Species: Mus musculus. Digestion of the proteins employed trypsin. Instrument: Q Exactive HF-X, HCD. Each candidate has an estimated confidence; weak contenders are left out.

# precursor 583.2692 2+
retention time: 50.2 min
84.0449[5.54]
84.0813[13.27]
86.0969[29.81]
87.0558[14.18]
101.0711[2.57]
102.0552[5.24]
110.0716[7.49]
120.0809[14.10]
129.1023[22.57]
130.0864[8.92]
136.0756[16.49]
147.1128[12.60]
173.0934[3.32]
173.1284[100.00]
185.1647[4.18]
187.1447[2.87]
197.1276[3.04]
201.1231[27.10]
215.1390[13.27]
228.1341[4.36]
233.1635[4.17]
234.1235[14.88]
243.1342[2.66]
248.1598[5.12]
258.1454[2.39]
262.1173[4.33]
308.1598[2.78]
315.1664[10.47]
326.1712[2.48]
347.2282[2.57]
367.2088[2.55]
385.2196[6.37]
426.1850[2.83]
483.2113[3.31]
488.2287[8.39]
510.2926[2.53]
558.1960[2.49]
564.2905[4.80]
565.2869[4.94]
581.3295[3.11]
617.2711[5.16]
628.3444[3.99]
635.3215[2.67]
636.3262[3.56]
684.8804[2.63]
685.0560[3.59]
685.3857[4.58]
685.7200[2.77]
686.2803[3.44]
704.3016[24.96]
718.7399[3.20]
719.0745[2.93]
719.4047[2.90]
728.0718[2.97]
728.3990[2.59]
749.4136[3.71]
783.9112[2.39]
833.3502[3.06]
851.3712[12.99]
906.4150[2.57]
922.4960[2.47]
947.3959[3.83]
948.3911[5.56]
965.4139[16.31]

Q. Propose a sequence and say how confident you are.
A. SLNFSECHTK
Est. probability: 99%

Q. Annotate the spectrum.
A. {"y1": 147.1128, "y2": 248.1598, "y3": 385.2196, "y4": 488.2287, "y5": 617.2711, "y6": 704.3016, "y7": 851.3712, "y7^2": 426.1850, "y8": 965.4139, "y8^2": 483.2113, "b2": 201.1231, "b3": 315.1664, "y1-18": 129.1023, "y1-17": 130.0864, "y3-18": 367.2088, "y8-18": 947.3959, "y8-17": 948.3911, "a2": 173.1284, "int(LN)": 228.1341, "int(NF-28)": 234.1235, "int(NF)": 262.1173, "imm(E-18)": 84.0449, "imm(K-17)": 84.0813, "imm(L/I)": 86.0969, "imm(N)": 87.0558, "imm(E)": 102.0552, "imm(H)": 110.0716, "imm(F)": 120.0809}

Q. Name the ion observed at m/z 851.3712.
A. Identity of m/z 851.3712: y7 - the last 7 residues (FSECHTK), charge 1+.

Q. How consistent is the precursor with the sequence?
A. Compared with the calculated m/z (583.2690), the error amounts to +0.4 ppm.